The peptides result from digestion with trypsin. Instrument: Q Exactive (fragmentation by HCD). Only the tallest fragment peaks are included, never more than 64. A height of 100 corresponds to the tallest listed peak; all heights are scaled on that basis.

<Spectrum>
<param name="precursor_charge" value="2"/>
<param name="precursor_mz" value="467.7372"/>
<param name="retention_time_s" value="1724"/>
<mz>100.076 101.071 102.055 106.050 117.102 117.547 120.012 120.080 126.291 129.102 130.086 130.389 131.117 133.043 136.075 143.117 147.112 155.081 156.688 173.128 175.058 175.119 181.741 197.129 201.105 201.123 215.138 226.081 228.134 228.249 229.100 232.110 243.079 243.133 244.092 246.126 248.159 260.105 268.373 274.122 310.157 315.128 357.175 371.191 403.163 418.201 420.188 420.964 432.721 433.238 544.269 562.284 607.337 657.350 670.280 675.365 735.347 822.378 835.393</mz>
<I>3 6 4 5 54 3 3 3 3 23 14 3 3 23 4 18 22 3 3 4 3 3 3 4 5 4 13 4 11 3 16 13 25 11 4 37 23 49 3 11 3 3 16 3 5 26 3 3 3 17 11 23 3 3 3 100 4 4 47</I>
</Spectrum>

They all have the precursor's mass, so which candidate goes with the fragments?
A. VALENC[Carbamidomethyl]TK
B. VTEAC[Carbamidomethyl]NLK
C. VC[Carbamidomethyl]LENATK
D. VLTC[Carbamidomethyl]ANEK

Choice C, VC[Carbamidomethyl]LENATK.

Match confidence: 99%
Fragment matches: y1+ (147.112); y2+ (248.159); y4+ (433.238); y5+ (562.284); y6+ (675.365); y7+ (835.393); y7++ (418.201); b2+ (260.105); y1-H2O+ (129.102); y1-NH3+ (130.086); y5-H2O+ (544.269); y6-H2O+ (657.350); b6-NH3+ (670.280); a2+ (232.110); int(LE-CO) (215.138); int(EN-H2O) (226.081); int(LE) (243.133); int(EN) (244.092); int(C[Carbamidomethyl]L-CO) (246.126); int(C[Carbamidomethyl]L) (274.122); int(ENA) (315.128); int(LEN) (357.175); int(C[Carbamidomethyl]LE) (403.163); imm E (102.055); imm C(cam) (133.043)